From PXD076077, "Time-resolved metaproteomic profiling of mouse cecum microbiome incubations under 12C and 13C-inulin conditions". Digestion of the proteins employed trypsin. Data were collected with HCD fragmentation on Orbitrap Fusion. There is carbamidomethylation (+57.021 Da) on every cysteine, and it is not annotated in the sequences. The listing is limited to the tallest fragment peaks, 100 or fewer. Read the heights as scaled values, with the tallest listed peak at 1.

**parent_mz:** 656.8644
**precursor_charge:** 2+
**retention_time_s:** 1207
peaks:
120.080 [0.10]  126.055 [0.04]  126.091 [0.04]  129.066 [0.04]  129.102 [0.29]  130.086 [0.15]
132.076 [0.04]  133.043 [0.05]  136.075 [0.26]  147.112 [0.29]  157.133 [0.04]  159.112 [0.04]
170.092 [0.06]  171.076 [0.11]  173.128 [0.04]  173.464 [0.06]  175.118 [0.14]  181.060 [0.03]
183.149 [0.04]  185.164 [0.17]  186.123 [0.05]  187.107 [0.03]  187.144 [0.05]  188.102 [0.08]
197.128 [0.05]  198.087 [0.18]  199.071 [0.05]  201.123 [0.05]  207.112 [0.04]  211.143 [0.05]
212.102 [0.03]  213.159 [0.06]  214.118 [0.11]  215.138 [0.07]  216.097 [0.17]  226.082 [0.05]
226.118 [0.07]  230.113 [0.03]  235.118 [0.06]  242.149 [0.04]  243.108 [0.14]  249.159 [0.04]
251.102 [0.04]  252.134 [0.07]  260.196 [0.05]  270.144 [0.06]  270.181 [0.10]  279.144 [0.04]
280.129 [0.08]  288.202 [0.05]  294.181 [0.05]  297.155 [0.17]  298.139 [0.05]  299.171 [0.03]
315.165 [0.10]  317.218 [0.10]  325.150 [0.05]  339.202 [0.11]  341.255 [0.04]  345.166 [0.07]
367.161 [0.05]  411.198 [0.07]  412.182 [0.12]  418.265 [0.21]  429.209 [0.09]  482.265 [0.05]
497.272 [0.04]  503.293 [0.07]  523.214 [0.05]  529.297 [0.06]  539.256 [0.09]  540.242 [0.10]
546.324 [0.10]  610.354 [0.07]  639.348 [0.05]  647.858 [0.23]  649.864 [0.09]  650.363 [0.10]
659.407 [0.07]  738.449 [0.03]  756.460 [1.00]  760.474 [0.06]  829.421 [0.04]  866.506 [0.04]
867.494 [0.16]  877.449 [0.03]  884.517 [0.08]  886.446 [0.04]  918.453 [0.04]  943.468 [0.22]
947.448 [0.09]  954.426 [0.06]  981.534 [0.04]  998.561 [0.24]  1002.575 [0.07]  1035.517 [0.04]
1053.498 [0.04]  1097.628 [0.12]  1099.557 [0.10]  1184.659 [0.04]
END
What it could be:
  QSVNQPLQTGIK | high, 99%
Calculated mass: 1311.7147 Da; Share of listed intensity explained: 61%; Observed mass: 1311.714 Da
Ions assigned: y1 (147.112) | y2 (260.196) | y3 (317.218) | y4 (418.265) | y5 (546.324) | y6 (659.407) | y7 (756.460) | y8 (884.517) | y9 (998.561) | y10 (1097.628) | y11 (1184.659) | b2 (216.097) | b3 (315.165) | b4 (429.209) | y1-H2O (129.102) | y1-NH3 (130.086) | y5-NH3 (529.297) | y7-H2O (738.449) | y8-H2O (866.506) | y8-NH3 (867.494) | y9-NH3 (981.534) | b2-H2O (198.087) | b2-NH3 (199.071) | b3-H2O (297.155) | b3-NH3 (298.139) | b4-H2O (411.198) | b4-NH3 (412.182) | b5-H2O (539.256) | b5-NH3 (540.242) | b8-H2O (877.449) | b10-H2O (1035.517) | a2 (188.102) | precursor-H2O(2+) (647.858) | int SV-CO (159.112) | int PL-CO (183.149) | int VN-CO (186.123) | int SV (187.107) | int PL (211.143) | int QT-H2O (212.102) | int VN (214.118) | int QP (226.118) | int QT (230.113) | int LQ (242.149) | int NQ (243.108) | int QPL (339.202) | int PLQTG (497.272) | int PLQTGI (610.354)